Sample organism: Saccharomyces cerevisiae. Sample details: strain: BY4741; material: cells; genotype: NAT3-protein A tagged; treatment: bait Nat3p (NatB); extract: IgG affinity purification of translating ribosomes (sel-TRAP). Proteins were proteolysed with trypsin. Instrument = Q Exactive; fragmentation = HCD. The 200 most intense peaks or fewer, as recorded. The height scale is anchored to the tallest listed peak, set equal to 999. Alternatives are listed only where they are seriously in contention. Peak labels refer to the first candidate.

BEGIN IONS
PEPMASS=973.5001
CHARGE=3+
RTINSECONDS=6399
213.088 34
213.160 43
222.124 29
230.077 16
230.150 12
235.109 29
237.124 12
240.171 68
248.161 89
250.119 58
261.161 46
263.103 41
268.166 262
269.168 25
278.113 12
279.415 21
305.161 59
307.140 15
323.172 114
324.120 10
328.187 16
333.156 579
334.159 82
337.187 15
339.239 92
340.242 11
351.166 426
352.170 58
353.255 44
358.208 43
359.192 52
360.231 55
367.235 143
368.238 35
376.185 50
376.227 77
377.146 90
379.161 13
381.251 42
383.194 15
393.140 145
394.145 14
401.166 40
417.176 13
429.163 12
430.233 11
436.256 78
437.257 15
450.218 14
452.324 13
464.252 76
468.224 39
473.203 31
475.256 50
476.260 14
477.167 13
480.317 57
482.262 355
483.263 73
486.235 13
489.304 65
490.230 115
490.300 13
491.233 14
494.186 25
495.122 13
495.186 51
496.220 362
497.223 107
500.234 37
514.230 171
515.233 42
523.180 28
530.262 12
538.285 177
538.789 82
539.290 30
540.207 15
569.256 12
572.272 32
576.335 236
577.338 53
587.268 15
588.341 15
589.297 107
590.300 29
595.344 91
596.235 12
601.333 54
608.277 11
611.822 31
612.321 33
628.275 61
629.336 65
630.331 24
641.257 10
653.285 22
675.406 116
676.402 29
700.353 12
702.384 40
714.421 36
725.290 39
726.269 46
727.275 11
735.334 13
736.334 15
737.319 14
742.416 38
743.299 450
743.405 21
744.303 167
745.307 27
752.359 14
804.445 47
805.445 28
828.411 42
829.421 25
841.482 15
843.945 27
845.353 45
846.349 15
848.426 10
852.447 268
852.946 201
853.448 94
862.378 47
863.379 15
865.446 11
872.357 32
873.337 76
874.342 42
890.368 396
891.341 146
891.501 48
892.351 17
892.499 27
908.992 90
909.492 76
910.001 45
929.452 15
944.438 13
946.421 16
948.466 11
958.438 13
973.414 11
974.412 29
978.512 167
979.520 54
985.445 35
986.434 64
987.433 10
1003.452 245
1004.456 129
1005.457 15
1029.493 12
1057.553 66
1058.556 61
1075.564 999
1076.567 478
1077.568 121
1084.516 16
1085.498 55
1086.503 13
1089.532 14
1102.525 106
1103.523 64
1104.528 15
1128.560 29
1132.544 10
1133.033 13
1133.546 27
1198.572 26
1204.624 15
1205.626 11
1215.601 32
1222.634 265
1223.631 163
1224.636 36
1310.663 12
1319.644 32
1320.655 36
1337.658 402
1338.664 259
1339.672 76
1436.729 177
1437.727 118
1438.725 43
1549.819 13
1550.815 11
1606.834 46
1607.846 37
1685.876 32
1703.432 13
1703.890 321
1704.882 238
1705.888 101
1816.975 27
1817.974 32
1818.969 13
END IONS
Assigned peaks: no ion series assigned
Best match: not identified